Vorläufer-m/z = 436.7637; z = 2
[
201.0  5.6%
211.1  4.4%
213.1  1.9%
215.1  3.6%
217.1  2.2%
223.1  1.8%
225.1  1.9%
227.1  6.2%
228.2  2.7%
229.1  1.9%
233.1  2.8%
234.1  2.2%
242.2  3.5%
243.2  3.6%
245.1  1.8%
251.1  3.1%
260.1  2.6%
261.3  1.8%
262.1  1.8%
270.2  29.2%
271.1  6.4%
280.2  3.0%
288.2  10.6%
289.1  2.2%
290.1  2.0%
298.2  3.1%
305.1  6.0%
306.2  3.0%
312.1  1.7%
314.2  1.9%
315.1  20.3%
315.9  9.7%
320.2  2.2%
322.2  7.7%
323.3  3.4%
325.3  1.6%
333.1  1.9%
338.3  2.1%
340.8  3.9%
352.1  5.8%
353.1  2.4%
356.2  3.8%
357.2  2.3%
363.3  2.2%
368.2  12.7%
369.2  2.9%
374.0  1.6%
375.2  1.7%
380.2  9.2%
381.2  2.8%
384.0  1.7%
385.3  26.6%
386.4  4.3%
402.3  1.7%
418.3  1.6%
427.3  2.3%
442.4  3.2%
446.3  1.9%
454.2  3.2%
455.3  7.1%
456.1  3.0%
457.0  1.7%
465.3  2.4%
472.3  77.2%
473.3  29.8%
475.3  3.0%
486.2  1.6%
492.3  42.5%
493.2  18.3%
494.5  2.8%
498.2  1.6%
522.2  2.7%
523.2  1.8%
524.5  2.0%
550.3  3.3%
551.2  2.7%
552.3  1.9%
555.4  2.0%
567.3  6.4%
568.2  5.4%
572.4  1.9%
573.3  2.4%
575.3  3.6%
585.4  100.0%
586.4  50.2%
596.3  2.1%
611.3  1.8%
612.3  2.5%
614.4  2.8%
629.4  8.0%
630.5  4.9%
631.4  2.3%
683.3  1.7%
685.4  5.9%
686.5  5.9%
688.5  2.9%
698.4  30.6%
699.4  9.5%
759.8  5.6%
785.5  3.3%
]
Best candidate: SSILSPLR [98%]
Calculated mass: 871.5127 Da
Precursor mass error: +0.1 ppm
Share of listed intensity explained: 54%
Cleavages seen: 5 of 7
Measured neutral mass: 871.513 Da
Explained peaks:
585.4: y(5)
472.3: y(4)
586.4: y(5) isotope
698.4: y(6)
473.3: y(4) isotope
270.2: b(3)-H2O or y(2)-H2O
385.3: y(3)
368.2: y(3)-NH3
288.2: b(3) or y(2)
699.4: y(6) isotope
455.3: y(4)-NH3
386.4: y(3) isotope
785.5: y(7)
456.1: y(4)-NH3 isotope
369.2: y(3)-NH3 isotope

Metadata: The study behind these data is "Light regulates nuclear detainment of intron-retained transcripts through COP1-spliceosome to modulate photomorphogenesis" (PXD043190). Biological source: Arabidopsis thaliana. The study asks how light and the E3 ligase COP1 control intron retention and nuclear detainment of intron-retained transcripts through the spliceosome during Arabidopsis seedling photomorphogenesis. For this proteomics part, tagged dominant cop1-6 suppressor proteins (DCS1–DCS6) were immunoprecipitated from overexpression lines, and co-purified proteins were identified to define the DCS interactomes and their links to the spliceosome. The sample: genotype: DCS6 overexpression (YFP tag); treatment: immunoprecipitation bait DCS6 (YFP tag). The digestion used trypsin. Fragmentation was carried out by HCD, with Orbitrap Fusion as the instrument. Fragment m/z values are accurate only to about 0.5.